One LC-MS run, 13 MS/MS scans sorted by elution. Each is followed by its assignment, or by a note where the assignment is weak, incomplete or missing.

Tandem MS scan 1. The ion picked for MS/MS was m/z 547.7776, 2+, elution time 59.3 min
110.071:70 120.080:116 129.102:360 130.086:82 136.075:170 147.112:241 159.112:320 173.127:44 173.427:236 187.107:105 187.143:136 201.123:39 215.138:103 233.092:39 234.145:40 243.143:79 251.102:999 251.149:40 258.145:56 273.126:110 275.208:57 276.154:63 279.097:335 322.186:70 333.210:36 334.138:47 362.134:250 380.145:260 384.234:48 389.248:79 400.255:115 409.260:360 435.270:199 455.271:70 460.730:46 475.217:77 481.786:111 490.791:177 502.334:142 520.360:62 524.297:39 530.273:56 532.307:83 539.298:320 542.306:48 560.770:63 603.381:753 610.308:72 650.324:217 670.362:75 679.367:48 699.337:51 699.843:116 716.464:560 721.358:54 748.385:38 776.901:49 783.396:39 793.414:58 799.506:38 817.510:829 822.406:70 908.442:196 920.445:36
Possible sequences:
1) SVDNFAQVSK (90%)
Peak identities: Imm-F (120.080) | y1-H2O (129.102) | y1-NH3 (130.086) | y1 (147.112) | a2 (159.112) | b2 (187.107) | y2 (234.145) | y5-NH3(2+) (258.145) | y3 (333.210) | y5 (532.307) | y6 (679.367) | y7 (793.414) | y8 (908.442)
Another precursor seems to contribute: DYTITLNKK [z=2] - y2 (275.208) | b2 (279.097) | b3 (380.145) | y3 (389.248) | y4 (502.334) | y5 (603.381) | y6 (716.464) | y7 (817.510)

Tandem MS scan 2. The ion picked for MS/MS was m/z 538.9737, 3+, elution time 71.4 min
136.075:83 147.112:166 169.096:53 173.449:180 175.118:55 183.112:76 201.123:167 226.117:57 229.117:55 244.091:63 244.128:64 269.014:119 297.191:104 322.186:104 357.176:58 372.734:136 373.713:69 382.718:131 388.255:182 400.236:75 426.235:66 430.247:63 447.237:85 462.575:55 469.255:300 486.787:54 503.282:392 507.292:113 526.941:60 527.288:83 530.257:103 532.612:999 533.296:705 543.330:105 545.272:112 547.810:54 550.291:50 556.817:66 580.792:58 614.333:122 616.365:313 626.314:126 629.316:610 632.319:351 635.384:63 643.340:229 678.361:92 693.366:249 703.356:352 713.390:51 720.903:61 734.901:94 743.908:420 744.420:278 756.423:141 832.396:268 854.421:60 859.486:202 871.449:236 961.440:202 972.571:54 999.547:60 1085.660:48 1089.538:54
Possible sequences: no confident match
A peptide near this m/z would explain some peaks: EVKPAKEEAYFFR [z=3] - y1 (175.118) | b2 (229.117) | y2 (322.186) | y3 (469.255) | y4 (632.319) | y5 (703.356) | y6 (832.396) | y7 (961.440) | y8 (1089.538)

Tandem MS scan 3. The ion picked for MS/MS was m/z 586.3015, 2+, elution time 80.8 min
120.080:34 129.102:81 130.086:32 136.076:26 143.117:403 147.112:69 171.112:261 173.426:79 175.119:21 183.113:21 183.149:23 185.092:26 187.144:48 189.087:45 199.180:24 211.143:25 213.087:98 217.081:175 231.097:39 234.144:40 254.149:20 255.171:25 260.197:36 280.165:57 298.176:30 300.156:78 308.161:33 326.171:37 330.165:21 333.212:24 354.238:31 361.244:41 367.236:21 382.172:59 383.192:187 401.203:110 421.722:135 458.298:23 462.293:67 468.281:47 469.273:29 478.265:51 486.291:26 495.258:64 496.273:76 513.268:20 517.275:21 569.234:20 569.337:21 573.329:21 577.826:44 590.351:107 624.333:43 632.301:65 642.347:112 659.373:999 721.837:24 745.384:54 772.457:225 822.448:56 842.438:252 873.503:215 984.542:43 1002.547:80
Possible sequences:
1) SELPLDDNIR (95%)
Peak identities: y1 (175.119) | a2 (189.087) | b2 (217.081) | b3 (330.165) | y7(2+) (421.722) | y8(2+) (478.265) | y4 (517.275) | y5 (632.301) | y6 (745.384) | y7 (842.438)

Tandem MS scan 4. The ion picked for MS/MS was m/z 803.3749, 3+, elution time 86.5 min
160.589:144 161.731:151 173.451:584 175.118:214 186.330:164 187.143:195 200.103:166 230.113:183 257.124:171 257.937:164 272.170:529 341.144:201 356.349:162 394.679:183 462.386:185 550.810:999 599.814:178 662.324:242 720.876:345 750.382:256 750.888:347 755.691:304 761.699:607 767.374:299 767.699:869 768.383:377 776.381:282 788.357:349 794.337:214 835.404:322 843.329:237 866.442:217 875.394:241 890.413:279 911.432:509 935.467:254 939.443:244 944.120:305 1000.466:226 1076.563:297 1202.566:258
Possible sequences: no peptide assigned

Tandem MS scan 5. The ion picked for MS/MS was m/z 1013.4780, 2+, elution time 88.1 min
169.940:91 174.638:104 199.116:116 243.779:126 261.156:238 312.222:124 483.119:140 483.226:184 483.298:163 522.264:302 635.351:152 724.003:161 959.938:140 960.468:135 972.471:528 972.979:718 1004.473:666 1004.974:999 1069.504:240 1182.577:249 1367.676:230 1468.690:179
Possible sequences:
1) QPSSSATGQLDM[Oxidation]TALNFNK (90%)
Peak identities: y2 (261.156) | y4 (522.264) | y5 (635.351) | parent-H2O(2+) (1004.473) | parent-NH3(2+) (1004.974) | y9 (1069.504) | y10 (1182.577) | y12 (1367.676) | y13 (1468.690)

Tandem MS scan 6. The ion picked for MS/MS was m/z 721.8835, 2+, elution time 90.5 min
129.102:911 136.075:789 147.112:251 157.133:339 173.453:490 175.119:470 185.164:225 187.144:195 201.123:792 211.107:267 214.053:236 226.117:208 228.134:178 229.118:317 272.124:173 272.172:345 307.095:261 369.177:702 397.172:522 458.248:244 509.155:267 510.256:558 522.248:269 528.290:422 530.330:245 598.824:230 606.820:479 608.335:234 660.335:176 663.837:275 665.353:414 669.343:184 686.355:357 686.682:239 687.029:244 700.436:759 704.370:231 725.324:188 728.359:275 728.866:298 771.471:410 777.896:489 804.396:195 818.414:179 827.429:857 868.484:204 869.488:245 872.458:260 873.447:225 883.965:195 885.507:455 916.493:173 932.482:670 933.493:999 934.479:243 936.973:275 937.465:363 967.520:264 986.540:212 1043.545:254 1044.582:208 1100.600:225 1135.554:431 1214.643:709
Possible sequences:
1) EVGGGGTNAGLEILR (99%)
Peak identities: y1 (175.119) | a2 (201.123) | b2-H2O (211.107) | b2 (229.118) | y4 (530.330) | y13-H2O(2+) (598.824) | y6 (700.436) | b9-H2O (725.324) | y7 (771.471) | y8-NH3 (868.484) | y8 (885.507) | y11 (1100.600) | y13 (1214.643)

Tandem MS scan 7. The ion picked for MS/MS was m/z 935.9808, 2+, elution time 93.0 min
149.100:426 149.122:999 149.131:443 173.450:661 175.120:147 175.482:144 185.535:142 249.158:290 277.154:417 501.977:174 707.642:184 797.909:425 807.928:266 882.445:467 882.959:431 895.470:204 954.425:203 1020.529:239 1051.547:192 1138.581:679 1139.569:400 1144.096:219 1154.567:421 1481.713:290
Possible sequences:
1) YILDEVSDQGIATYKR (90%)
Peak identities: y1 (175.120) | a2 (249.158) | b2 (277.154) | y14(2+) (797.909) | y9 (1051.547) | y10 (1138.581) | y13 (1481.713)

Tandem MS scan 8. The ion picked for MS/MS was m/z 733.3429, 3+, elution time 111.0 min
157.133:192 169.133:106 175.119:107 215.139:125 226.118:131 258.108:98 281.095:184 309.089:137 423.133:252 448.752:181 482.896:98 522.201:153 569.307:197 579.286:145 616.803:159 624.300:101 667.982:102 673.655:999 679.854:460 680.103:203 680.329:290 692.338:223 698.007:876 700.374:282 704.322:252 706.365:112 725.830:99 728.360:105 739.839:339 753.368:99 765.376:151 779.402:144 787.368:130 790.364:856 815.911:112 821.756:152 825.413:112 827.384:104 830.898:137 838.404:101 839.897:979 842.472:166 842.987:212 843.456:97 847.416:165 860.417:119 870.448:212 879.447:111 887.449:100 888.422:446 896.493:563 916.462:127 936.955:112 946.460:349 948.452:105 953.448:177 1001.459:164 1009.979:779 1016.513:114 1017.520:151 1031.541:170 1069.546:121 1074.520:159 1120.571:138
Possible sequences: no reliable match

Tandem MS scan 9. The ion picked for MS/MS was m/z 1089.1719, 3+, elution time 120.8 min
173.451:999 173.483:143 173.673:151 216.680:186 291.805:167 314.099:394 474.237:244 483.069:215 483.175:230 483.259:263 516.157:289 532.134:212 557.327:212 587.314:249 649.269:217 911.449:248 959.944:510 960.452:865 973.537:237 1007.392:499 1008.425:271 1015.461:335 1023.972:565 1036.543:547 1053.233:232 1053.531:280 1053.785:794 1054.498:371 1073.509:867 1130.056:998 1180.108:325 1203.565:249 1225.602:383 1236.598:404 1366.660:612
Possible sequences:
1) DSESDPYNVIVQGDSFMGVTTHSQNPELAK (90%)
Peak identities: b3-H2O (314.099) | b5-H2O (516.157) | y5 (557.327) | int PYNVI (587.314) | y18(2+) (959.944) | y18(2+) M+1 (960.452) | b9 (1007.392) | y19-NH3(2+) (1015.461) | y19(2+) (1023.972) | y20(2+) (1073.509) | y21(2+) (1130.056) | y11 (1225.602) | y23(2+) (1236.598) | y25(2+) (1366.660)

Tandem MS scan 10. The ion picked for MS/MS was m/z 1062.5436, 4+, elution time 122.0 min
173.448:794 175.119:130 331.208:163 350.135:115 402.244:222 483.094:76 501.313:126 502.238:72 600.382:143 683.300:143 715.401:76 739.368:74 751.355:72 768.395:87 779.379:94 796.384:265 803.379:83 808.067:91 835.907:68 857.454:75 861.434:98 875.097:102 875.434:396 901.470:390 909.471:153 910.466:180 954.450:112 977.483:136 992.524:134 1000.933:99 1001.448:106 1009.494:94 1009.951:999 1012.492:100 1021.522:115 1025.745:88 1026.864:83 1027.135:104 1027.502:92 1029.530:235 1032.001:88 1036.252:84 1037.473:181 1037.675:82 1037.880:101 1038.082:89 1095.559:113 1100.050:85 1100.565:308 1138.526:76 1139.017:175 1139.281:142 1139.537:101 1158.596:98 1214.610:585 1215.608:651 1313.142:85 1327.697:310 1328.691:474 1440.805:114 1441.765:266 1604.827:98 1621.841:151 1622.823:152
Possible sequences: no confident match
A peptide near this m/z would explain some peaks: GIYGEYLINAQGEDVVAGVR [z=2] - y1 (175.119) | y3 (331.208) | y4 (402.244) | y5 (501.313) | y6 (600.382) | b6 (683.300) | b7 (796.384) | y9 (901.470) | b8 (909.471) | y10 (1029.530) | y11 (1100.565) | y12 (1214.610) | y13 (1327.697)

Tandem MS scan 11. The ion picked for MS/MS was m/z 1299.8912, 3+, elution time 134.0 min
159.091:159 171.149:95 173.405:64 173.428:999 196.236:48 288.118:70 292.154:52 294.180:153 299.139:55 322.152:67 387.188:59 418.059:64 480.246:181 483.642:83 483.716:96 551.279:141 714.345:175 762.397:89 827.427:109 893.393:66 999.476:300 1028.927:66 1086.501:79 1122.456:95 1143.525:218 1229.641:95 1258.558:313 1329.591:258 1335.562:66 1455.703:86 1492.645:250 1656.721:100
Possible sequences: none found
A peptide near this m/z would explain some peaks: VVSAEYLNDEKFDDDEDAWYYADGSGDLYAGEFK [z=3] - y2 (294.180) | y4 (480.246) | y5 (551.279) | y6 (714.345) | y7 (827.427) | y9 (999.476) | y11 (1143.525) | y12 (1258.558) | y13 (1329.591)

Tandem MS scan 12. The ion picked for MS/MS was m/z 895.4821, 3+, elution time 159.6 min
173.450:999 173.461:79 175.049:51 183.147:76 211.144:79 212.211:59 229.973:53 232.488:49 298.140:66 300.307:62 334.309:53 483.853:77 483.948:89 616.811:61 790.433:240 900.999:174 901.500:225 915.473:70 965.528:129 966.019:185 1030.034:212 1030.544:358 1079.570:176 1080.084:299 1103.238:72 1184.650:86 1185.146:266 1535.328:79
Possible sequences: unidentified

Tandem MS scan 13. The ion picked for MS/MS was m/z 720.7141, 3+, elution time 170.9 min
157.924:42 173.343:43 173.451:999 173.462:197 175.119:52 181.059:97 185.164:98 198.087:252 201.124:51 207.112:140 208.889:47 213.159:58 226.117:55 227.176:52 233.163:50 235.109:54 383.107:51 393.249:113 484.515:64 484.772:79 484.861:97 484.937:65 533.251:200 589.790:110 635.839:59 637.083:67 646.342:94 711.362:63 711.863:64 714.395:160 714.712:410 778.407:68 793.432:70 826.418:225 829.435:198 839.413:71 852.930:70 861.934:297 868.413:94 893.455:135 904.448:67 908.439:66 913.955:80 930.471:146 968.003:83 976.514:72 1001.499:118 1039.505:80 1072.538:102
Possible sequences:
1) QPLVATETTDKFDVQVNVR (85%)
Peak identities: y1 (175.119) | b2 (226.117) | y12(2+) (711.362) | y12(2+) M+1 (711.863) | parent-H2O(3+) (714.712) | y14(2+) (826.418) | y7 (829.435) | y15-H2O(2+) (852.930) | y15(2+) (861.934) | y17(2+) (968.003) | y8 (976.514) | b10-NH3 (1039.505)

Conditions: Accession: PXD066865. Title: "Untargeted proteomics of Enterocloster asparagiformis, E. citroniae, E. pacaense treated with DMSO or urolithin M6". Anaerobic cultures treated 4 h with 50 µM urolithin M6 or DMSO; cells pelleted, PBS-washed, sonicated in Tris/NaCl lysis buffer with protease inhibitors; soluble proteins analysed by untargeted LC-MS/MS on an Orbitrap Fusion. Experimental condition: material: cell lysate; treatment: vehicle (DMSO); time: 4 h. Enzyme used for proteolysis: trypsin. Measured on Orbitrap Fusion.